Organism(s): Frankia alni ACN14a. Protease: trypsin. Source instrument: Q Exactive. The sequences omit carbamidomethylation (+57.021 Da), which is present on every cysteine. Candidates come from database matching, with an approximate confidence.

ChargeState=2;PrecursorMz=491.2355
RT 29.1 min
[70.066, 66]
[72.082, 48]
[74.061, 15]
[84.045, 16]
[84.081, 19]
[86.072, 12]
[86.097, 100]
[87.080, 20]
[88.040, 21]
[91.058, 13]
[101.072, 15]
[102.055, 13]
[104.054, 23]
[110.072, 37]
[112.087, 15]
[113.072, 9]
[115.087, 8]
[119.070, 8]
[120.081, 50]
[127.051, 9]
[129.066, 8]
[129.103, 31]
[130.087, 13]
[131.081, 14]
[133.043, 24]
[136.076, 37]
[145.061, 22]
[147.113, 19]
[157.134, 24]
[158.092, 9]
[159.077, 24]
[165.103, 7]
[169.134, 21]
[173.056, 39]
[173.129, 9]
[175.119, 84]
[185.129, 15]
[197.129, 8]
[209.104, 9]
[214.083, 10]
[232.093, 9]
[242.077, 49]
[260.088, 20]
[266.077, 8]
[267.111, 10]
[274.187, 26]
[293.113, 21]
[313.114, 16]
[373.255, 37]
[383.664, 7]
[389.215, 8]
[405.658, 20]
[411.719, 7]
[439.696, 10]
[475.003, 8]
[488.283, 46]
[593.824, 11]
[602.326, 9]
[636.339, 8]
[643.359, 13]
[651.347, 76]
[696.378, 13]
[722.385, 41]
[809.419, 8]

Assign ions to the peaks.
[(175.119, "y1 +R"), (274.187, "y2 +V"), (373.255, "y3 +V"), (488.283, "y4 +D"), (651.347, "y5 +Y"), (722.385, "y6 +A"), (809.419, "y7 +S"), (173.056, "b2 +DG"), (260.088, "b3 +S"), (158.092, "y1-NH3"), (242.077, "b3-H2O"), (313.114, "b4-H2O"), (88.040, "a1"), (145.061, "a2"), (232.093, "a3"), (131.081, "internal-SA-CO"), (159.077, "internal-SA"), (72.082, "Imm-V"), (112.087, "Imm-R-NH3"), (136.076, "Imm-Y")]

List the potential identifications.
DGSAYDVVR (0.99)

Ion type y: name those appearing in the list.
y1, y2, y3, y4, y5, y6 and y7.

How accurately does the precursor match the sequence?
The calculated m/z comes out at 491.2354, for an error of +0.1 ppm.

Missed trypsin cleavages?
None were missed.

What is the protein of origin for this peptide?
DUF4232 domain-containing protein (FRAAL3247, Q0RKR4), residues 13 to 21.